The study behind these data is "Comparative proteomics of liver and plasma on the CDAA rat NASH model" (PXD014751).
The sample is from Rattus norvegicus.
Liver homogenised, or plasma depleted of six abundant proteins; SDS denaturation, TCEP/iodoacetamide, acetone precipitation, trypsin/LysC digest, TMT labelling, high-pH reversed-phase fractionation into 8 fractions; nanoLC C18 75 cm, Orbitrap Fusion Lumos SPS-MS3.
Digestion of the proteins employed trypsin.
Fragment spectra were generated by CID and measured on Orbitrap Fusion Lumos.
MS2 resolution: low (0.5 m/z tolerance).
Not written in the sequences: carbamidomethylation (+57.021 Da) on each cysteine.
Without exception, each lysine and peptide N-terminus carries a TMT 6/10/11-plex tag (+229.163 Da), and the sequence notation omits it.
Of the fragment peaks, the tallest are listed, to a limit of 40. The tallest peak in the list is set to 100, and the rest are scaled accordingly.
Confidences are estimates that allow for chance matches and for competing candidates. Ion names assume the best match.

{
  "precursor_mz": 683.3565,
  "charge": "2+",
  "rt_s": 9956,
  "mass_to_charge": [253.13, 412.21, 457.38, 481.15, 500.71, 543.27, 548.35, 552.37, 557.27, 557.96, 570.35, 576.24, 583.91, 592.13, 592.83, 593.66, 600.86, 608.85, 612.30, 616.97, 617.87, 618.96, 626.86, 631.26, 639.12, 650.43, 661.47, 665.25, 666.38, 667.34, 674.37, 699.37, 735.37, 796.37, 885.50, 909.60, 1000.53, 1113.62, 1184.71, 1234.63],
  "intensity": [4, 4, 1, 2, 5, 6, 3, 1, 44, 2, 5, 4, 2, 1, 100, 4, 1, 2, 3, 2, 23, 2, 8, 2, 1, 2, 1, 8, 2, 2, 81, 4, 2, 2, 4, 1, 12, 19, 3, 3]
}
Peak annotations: 253.13 = y2 +AY; 667.34 = y6; 570.35 = b3 +QVI; 699.37 = b4 +E; 1113.62 = b8; 1184.71 = b9 +A; 674.37 = precursor-H2O++
Proposed sequence: QVIEDGIEAY, probability 85% or QVIEDGEIAY, probability 5%
Calculated mass: 1364.7027 Da
Explained intensity: 31%
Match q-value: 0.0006
Protein match: Dynein axonemal heavy chain 3 (Dnah3, A0A8I6GLR7)
Species: Rattus norvegicus
Neutral mass: 1364.698 Da
Cleavage: one end was not made by the enzyme